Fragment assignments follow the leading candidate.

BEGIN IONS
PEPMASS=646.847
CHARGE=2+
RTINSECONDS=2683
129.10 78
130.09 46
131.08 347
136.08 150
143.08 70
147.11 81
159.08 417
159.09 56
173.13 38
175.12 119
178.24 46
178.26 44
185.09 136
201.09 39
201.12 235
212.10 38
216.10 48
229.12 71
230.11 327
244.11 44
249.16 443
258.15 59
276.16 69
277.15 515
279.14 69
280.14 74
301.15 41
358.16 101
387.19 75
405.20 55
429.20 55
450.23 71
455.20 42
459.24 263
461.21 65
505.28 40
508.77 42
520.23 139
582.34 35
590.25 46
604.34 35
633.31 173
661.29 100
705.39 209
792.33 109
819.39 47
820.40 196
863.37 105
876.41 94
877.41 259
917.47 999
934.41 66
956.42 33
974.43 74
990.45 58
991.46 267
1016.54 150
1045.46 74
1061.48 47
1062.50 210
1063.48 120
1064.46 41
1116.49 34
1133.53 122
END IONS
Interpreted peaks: 136.08 is Y immonium | 175.12 is y1 | 249.16 is a2 | 277.15 is b2 | 450.23 is y8-H2O++ | 459.24 is y8++ | 505.28 is y4 | 508.77 is y9++ | 604.34 is y5 | 705.39 is y6 | 917.47 is y8 | 1016.54 is y9
Leading candidate: YLVPDTVQTTR (confident, 99%)
Mods: none; Intensity explained: 36%; Measured neutral mass: 1291.679 Da
Apparently also in the isolation window: SAAANGWLDEEK (2+, m/z 645.80): 147.11 is y1 | 159.08 is b2 | 230.11 is b3 | 276.16 is y2 | 301.15 is b4 | 405.20 is y3 | 520.23 is y4 | 633.31 is y5 | 819.39 is y6 | 876.41 is y7 | 990.45 is y8 | 1061.48 is y9

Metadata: Organism(s): Moorella thermoacetica ATCC 39073. Conditions of this sample: strain: ATCC 39073. The protease here was trypsin. Instrument: Orbitrap Fusion Lumos, HCD.